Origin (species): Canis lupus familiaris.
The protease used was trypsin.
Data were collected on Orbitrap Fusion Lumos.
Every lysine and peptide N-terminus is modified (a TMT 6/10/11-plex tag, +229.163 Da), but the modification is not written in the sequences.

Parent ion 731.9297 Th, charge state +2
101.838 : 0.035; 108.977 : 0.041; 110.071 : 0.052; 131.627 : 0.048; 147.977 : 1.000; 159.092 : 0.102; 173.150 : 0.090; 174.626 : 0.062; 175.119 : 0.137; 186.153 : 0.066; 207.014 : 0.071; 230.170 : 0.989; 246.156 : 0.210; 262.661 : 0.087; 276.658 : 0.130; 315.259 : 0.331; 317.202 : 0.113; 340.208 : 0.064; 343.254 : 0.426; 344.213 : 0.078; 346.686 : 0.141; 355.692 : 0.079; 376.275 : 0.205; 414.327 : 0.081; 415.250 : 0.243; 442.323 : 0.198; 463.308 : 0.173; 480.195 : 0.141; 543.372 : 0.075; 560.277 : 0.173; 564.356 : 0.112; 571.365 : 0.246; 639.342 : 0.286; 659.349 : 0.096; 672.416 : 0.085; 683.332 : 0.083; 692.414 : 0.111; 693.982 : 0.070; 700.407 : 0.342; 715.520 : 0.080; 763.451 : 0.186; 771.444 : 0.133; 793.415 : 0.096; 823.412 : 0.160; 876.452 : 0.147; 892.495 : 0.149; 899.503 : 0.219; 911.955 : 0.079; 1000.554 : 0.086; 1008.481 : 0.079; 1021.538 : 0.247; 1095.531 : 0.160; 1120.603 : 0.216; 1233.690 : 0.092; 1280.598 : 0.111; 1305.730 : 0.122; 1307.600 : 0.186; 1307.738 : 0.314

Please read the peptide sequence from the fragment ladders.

The uncharged mass of the precursor at m/z 731.9297 (2+) is 1461.845 Da.

In the y series, reading runs from the C-terminus and begins at water plus a proton (19.018):
y1 376.275: +357.257 = K(+229.16)
y2 463.308: +87.033 = S
y3 564.356: +101.048 = T
y4 692.414: +128.058 = Q
y5 763.451: +71.037 = A
y6 892.495: +129.044 = E
y7 1021.538: +129.043 = E
y8 1120.603: +99.065 = V
Remainder from the last y ion to MH+: 342.25 = L/I with the terminal +229.16

b ions in order from the N-terminus, measured from a proton (1.007):
b1 343.254: +342.247 = L/I with the terminal +229.16
b2 442.323: +99.069 = V
b3 571.365: +129.042 = E
b4 700.407: +129.042 = E
b5 771.444: +71.037 = A
b6 899.503: +128.059 = Q
b7 1000.554: +101.051 = T
Subtracting water and the last b ion from MH+: 444.29 = a gap that fits K(+229.16) + S (order open)

LVEEAQTSK is the matched peptide, and its calculated mass is 1461.844 Da. The mass differences alone cannot distinguish L from I.

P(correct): 0.99
What each peak is: 230.170 (tag ion), 315.259 (a1+), 343.254 (b1+), 376.275 (y1+), 414.327 (a2+), 442.323 (b2+), 463.308 (y2+), 543.372 (a3+), 564.356 (y3+), 571.365 (b3+), 672.416 (a4+), 692.414 (y4+), 700.407 (b4+), 763.451 (y5+), 771.444 (b5+), 892.495 (y6+), 899.503 (b6+), 1000.554 (b7+), 1021.538 (y7+), 1120.603 (y8+)